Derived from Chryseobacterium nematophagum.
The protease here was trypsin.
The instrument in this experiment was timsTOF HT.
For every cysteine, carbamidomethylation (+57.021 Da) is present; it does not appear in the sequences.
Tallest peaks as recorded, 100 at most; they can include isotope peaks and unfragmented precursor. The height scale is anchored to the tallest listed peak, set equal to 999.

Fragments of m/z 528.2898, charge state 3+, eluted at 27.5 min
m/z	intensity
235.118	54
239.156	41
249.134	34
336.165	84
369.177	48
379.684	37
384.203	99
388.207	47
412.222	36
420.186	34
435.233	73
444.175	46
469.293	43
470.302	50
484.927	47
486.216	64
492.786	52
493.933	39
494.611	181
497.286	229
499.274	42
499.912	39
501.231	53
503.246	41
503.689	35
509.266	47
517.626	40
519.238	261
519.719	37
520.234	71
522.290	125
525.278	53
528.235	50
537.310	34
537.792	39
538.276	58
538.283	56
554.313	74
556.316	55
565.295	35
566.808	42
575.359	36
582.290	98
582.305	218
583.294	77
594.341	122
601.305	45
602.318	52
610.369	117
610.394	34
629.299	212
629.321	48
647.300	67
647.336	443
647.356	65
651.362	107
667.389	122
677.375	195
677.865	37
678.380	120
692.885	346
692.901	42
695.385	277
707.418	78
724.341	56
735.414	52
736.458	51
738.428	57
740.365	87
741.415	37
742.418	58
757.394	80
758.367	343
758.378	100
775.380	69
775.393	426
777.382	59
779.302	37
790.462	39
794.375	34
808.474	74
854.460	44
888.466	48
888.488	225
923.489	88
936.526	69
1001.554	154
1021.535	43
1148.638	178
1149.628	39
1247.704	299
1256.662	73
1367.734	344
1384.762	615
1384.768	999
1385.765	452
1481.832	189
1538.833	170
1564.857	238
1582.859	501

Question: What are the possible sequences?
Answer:
* TPHVFIIQKENEK (0.99)

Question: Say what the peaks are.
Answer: 235.118 PH internal, 336.165 b3, 379.684 y6-17^2, 384.203 HVF internal, 388.207 y6^2, 435.233 b4, 494.611 y12^3, 497.286 HVFI internal, 501.231 y4-18, 519.238 y4, 522.290 precursor-18^3, 554.313 a5, 582.305 b5, 594.341 PHVFI internal, 629.321 y5-18, 647.336 y5, 677.375 b6-18, 678.380 b6-18 13C, 692.885 y11^2, 695.385 b6, 741.415 y12^2, 757.394 y6-18, 758.367 y6-17, 775.393 y6, 790.462 b7-18, 808.474 b7, 888.488 y7, 936.526 b8, 1001.554 y8, 1148.638 y9, 1247.704 y10, 1367.734 y11-17, 1384.762 y11, 1385.765 y11 13C, 1481.832 y12, 1582.859 precursor